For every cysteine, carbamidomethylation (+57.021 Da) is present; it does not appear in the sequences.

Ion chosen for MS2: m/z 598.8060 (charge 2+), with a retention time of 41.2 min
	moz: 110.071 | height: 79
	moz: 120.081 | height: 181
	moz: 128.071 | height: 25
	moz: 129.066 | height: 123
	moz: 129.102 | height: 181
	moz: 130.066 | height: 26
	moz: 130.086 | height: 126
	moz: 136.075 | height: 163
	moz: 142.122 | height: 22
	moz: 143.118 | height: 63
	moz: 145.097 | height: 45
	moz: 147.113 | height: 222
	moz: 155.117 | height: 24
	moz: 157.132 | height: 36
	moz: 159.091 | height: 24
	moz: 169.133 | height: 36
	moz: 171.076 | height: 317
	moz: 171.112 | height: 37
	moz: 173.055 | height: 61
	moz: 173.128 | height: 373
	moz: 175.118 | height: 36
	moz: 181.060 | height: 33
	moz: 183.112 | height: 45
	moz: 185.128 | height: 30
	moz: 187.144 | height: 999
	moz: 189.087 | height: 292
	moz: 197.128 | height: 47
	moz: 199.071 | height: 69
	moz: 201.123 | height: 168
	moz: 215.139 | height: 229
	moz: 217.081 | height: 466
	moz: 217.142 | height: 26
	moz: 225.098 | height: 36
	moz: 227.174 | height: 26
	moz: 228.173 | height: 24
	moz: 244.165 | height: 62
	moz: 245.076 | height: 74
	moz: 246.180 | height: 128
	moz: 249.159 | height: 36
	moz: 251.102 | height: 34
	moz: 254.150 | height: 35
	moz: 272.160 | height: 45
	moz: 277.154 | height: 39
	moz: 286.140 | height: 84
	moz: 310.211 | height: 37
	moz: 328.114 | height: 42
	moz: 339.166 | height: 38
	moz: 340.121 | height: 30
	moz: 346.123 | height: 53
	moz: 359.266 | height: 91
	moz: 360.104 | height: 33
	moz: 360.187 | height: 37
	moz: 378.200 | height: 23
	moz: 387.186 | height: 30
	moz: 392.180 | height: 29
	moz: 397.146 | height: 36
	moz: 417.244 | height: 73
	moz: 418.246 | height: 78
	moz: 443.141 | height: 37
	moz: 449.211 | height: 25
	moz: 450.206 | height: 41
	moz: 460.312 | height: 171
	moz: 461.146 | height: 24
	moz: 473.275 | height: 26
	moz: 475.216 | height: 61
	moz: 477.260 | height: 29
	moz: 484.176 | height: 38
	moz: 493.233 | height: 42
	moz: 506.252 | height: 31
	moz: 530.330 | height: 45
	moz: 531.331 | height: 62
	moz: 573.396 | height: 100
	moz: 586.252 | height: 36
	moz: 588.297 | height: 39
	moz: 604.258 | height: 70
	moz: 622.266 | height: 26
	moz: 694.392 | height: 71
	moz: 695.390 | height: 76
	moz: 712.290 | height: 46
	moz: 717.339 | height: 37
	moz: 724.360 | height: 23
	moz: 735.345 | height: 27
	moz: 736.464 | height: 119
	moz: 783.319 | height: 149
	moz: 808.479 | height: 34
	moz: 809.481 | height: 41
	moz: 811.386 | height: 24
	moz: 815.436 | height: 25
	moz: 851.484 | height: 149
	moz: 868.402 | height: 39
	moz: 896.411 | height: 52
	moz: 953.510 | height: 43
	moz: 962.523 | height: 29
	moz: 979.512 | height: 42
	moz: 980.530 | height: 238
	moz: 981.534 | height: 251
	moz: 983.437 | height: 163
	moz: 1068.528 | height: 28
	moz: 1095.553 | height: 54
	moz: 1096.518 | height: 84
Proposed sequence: TDEDYLTLVK
Confidence: firm
Modified residues: none
Formula: C53H85N11O20
Monoisotopic mass: 1195.5972 Da
Precursor error: +0.2 ppm
Explained intensity: 37%
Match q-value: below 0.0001
Fragment matches:
y1-H2O	129.10
y1-NH3	130.09
imm. Y	136.08
y1	147.11
a2	189.09
b2-H2O	199.07
b2	217.08
y2	246.18
b3-H2O	328.11
b3	346.12
y3	359.27
int(DED)	360.10
int(YLT)	378.20
int(DYL)	392.18
y7-H2O++	417.24
b4-H2O	443.14
y4	460.31
b4	461.15
y5	573.40
y6	736.46
y7	851.48
y8-H2O	962.52
y8	980.53
y8 isotope	981.53
y9	1095.55

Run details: The protein sample was treated with trypsin for digestion. Acquired on Q Exactive with HCD.